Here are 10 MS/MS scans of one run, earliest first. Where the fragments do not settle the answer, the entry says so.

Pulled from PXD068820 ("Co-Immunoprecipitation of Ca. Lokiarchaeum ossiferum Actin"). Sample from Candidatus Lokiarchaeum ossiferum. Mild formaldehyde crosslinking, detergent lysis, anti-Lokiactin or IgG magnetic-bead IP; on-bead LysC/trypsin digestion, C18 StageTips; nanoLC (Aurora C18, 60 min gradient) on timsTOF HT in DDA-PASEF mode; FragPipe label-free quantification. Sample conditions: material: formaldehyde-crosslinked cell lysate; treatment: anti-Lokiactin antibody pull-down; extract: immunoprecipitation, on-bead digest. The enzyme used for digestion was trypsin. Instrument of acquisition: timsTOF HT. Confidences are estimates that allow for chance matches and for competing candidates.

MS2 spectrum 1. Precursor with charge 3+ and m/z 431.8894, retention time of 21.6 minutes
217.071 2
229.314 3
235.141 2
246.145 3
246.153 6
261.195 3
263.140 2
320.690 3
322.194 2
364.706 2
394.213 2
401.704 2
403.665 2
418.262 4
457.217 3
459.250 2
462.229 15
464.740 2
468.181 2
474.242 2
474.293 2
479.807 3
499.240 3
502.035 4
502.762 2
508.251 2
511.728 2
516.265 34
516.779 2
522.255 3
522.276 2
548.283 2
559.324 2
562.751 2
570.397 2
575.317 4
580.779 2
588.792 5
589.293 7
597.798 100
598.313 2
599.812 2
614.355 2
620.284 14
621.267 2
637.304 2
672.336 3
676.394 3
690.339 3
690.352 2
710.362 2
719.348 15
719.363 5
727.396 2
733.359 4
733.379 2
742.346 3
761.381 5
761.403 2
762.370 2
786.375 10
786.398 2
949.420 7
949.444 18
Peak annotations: 235.141 = a2 | 246.153 = y2 | 263.140 = b2 | 457.217 = int. NRAD | 459.250 = y8²⁺ | 462.229 = y4 | 516.265 = y9²⁺ | 575.317 = y5 | 588.792 = y10-H2O²⁺ | 589.293 = y10-NH3²⁺ | 597.798 = y10²⁺ | 672.336 = y6-H2O | 690.339 = y6 | 719.348 = b6 | 761.381 = y7
Peptide: VYNRADITDAR
Chance of being right: 0.99

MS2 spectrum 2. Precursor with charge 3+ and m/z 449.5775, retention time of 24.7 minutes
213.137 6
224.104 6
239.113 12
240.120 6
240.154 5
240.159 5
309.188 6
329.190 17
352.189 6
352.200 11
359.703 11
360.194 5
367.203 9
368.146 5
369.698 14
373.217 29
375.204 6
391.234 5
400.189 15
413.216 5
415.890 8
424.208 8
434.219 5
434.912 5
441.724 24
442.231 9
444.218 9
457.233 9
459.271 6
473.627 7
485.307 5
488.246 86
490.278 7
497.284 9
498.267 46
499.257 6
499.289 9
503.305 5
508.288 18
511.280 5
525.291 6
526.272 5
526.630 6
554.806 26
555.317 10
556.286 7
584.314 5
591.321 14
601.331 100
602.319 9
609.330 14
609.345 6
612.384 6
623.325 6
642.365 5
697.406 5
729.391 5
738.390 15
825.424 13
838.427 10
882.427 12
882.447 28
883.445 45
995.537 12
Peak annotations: 239.113 = b2 | 352.200 = b3 | 369.698 = y6²⁺ | 373.217 = y3 | 413.216 = y7²⁺ | 441.724 = y8²⁺ | 488.246 = y4 | 498.267 = y9²⁺ | 554.806 = y10²⁺ | 584.314 = y5-NH3 | 591.321 = b6-H2O | 601.331 = y5 | 609.330 = b6 | 738.390 = y6 | 825.424 = y7 | 882.447 = y8 | 995.537 = y9
Peptide: THIIGSHIDTPR
Chance of being right: 0.99

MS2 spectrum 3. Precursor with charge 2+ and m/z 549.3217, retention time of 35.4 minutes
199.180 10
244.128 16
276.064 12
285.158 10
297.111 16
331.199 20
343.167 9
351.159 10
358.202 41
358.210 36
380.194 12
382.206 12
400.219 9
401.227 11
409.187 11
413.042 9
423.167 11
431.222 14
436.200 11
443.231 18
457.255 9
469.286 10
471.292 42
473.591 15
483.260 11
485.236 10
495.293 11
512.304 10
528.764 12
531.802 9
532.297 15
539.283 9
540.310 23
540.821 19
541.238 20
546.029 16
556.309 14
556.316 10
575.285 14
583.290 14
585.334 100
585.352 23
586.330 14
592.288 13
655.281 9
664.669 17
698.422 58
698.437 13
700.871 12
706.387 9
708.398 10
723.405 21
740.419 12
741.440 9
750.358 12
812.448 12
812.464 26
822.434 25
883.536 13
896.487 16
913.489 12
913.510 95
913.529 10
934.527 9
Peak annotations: 244.128 = y2-NH3 | 358.210 = y3 | 382.206 = b4-H2O | 400.219 = b4 | 457.255 = y8²⁺ | 471.292 = y4 | 495.293 = b5-H2O | 540.310 = p-H2O²⁺ | 585.334 = y5 | 698.422 = y6 | 723.405 = b7-NH3 | 740.419 = b7 | 812.464 = y7 | 896.487 = y8-NH3 | 913.510 = y8
Peptide: ALTNINLPNK
Chance of being right: 0.99

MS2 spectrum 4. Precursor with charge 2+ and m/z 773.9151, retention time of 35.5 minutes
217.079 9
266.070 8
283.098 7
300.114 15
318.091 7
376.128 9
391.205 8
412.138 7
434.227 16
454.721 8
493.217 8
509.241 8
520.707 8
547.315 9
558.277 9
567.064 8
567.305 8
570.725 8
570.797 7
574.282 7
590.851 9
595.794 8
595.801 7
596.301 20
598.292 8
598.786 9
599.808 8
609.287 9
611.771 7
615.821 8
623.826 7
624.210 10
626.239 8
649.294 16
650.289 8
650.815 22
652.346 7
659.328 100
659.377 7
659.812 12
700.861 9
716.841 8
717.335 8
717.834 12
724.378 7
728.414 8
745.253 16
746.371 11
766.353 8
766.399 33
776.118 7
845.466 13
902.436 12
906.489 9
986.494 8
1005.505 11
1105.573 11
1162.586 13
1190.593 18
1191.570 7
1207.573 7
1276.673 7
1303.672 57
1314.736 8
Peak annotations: 391.205 = b3 | 509.241 = b9-NH3²⁺ | 558.277 = b10-H2O²⁺ | 595.794 = b11²⁺ | 649.294 = b5 | 652.346 = b12²⁺ | 700.861 = b13²⁺ | 902.436 = b8-H2O | 1162.586 = a11 | 1190.593 = b11 | 1303.672 = b12
Peptide: RAYEEGLTNVGIPK
Chance of being right: 0.90

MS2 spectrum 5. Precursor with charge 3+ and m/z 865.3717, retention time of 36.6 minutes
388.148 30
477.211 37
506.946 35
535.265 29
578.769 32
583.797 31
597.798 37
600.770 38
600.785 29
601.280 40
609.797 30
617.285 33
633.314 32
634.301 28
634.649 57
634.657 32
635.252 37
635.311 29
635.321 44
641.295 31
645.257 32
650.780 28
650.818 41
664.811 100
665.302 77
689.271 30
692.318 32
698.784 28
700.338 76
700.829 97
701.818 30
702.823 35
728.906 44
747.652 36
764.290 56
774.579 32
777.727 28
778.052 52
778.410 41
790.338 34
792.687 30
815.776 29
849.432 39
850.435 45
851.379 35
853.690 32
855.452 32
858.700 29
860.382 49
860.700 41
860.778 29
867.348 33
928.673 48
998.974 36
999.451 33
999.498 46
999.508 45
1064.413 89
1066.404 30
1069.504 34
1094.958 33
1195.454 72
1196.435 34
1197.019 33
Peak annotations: 535.265 = b11²⁺ | 600.785 = b12²⁺ | 664.811 = b13²⁺ | 689.271 = y12-NH3²⁺ | 700.338 = b14²⁺ | 1064.413 = y9 | 1069.504 = b11 | 1195.454 = y10
Peptide: AGLMRPEDAGAMQAMDSDDEEQAR
Chance of being right: 0.60

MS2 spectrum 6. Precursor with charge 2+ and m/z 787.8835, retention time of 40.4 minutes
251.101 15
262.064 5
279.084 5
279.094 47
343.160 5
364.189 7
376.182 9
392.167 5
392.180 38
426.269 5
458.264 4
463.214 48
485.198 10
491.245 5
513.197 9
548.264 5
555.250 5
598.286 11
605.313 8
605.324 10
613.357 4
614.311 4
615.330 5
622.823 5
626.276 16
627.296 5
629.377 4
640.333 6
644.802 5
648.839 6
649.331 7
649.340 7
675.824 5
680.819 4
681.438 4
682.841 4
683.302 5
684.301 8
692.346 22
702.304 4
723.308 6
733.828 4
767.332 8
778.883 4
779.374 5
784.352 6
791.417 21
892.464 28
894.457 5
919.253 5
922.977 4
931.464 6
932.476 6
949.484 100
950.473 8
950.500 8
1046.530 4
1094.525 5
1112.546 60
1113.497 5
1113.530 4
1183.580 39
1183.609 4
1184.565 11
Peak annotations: 251.101 = a2 | 279.094 = b2 | 364.189 = a3 | 392.180 = b3 | 458.264 = y4-H2O | 463.214 = b4 | 548.264 = y10-NH3²⁺ | 598.286 = a5 | 605.313 = y5 | 626.276 = b5 | 640.333 = y12-NH3²⁺ | 648.839 = y12²⁺ | 649.340 = y12²⁺ 13C | 683.302 = b6 | 692.346 = y6 | 778.883 = p-H2O²⁺ | 779.374 = p-NH3²⁺ | 784.352 = b7 | 791.417 = y7 | 892.464 = y8 | 931.464 = y9-H2O | 949.484 = y9 | 1094.525 = y10-H2O | 1112.546 = y10 | 1183.580 = y11
Peptide: DYIAYGTVSEESLK
Chance of being right: 0.99

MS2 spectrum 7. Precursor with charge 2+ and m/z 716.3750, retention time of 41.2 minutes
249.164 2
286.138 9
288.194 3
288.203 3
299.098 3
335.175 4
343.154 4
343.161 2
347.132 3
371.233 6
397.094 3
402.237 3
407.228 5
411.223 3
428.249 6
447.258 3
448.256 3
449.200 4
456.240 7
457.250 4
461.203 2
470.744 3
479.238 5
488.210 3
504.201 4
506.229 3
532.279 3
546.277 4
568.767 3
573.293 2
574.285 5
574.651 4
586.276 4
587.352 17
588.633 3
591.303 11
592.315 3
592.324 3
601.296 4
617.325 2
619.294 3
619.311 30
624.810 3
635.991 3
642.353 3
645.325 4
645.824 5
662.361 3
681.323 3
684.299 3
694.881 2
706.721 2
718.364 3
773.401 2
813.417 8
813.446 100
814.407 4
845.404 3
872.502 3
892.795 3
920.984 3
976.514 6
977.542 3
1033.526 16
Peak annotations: 286.138 = b3 | 288.203 = y2 | 343.161 = int. GDLG | 371.233 = y3-H2O | 407.228 = y7²⁺ | 428.249 = a5 | 449.200 = int. DLGY | 456.240 = b5 | 587.352 = y5 | 601.296 = b6-H2O | 619.311 = b6 | 813.446 = y7 | 845.404 = b8 | 976.514 = y8 | 1033.526 = y9
Peptide: LGDLGYPEPTTIR
Chance of being right: 0.99

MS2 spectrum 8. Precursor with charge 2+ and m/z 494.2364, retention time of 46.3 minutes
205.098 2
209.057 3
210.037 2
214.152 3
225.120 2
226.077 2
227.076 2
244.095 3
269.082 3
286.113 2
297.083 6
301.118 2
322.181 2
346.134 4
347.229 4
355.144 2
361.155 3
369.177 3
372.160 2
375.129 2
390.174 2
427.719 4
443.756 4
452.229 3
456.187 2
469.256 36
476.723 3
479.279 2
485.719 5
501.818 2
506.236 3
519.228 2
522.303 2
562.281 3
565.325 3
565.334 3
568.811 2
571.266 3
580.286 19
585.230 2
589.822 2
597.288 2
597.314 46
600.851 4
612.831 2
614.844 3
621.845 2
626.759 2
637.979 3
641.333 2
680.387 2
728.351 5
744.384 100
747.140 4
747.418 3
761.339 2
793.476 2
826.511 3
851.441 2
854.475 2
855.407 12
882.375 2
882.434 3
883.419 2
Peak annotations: 244.095 = b2 | 322.181 = y2 | 452.229 = y3-NH3 | 469.256 = y3 | 485.719 = p-NH3²⁺ | 519.228 = b4 | 580.286 = y4-NH3 | 597.314 = y4 | 744.384 = y5 | 855.407 = y6-NH3
Peptide: DQFQFFR
Chance of being right: 0.95

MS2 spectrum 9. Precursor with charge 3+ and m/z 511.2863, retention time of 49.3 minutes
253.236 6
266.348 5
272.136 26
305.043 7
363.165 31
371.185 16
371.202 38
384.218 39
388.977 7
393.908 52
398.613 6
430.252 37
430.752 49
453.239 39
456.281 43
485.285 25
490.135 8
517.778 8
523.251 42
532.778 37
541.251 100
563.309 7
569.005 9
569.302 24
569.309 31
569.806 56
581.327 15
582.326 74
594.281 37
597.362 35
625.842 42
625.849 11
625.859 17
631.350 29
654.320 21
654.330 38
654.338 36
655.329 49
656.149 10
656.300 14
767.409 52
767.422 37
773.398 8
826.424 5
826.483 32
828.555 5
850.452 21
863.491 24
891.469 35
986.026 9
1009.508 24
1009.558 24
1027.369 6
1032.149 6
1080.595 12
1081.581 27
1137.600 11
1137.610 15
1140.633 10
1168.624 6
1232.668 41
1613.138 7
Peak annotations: 272.136 = y2-NH3 | 384.218 = y6²⁺ | 523.251 = y4-H2O | 541.251 = y4 | 569.302 = y10²⁺ | 625.849 = y11²⁺ | 654.330 = y5 | 767.422 = y6 | 863.491 = y7-NH3 | 1009.558 = y8 | 1080.595 = y9 | 1137.600 = y10 | 1232.668 = y11-H2O
Peptide: LAPLGAELLLDHNR
Chance of being right: 0.99

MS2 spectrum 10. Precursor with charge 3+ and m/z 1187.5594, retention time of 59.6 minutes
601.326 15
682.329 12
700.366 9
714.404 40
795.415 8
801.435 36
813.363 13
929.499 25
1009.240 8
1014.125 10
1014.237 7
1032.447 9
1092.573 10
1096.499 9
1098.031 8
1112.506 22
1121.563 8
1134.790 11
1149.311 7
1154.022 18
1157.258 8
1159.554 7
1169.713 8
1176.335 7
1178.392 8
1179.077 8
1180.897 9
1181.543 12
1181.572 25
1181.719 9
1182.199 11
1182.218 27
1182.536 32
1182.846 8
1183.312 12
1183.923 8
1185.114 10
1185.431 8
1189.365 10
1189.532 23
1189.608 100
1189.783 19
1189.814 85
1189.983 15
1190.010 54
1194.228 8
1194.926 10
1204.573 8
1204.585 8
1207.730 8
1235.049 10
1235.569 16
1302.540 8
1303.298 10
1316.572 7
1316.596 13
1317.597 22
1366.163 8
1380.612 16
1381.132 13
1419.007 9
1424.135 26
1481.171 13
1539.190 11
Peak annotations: 601.326 = b6 | 682.329 = y6 | 714.404 = b7 | 795.415 = y7 | 801.435 = b8 | 929.499 = b10 | 1092.573 = b11 | 1096.499 = y19²⁺ | 1159.554 = y10-NH3 | 1181.543 = p-H2O³⁺ | 1235.049 = y21²⁺ | 1316.596 = y22²⁺ | 1380.612 = y24²⁺ | 1424.135 = y25²⁺
Peptide: IIATSDISGAYYNPEGLDIDEM[Oxidation]FAYISDPAHR
Chance of being right: 0.90